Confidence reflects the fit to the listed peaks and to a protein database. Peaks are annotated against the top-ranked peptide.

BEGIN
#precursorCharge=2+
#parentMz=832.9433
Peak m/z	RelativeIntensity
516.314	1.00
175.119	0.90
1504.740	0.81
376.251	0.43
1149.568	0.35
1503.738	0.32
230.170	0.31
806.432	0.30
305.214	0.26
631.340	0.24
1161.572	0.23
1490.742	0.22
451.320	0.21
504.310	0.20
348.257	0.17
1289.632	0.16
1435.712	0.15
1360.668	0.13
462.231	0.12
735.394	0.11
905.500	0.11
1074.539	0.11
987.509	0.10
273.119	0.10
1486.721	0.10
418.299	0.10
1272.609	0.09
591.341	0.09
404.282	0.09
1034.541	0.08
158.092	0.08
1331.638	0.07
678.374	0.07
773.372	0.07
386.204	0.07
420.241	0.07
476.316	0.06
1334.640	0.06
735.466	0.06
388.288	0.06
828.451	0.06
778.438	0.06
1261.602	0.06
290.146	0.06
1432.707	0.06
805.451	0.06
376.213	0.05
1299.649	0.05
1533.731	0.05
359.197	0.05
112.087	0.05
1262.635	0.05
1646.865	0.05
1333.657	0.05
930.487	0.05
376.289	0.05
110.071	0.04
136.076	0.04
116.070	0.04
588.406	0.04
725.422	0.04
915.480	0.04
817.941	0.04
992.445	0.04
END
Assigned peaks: immonium R-NH3 at 112.087; y1-NH3 at 158.092; y1 at 175.119; y2-NH3 at 273.119; y2 at 290.146; whole tag at 305.214; a1 at 348.257; b1 at 376.251; y3-NH3 at 386.204; a2 at 476.316; b2 at 504.310; y4 at 516.314; b3 at 591.341; y5 at 631.340; b4 at 678.374; b5 at 735.394; a6 at 778.438; b6 at 806.432; b7 at 905.500; y8 at 930.487; y9 at 987.509; b8 at 1034.541; y10 at 1074.539; b9 at 1149.568; y11 at 1161.572; y12-NH3 at 1272.609; y12 at 1289.632
Sequence: [+304.2071]-AQSSGAVEDILDR
ID confidence: 99%
Bonds covered: 11 of 12; Neutral mass: 1663.872 Da

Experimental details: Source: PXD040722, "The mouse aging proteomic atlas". Taxon: Mus musculus. Sample conditions: strain: C57BL/6J; genotype: wild type; mixed in run: ages 6, 15, 24 and 30 months. Protease used: trypsin. Spectrometer: Orbitrap Fusion Lumos.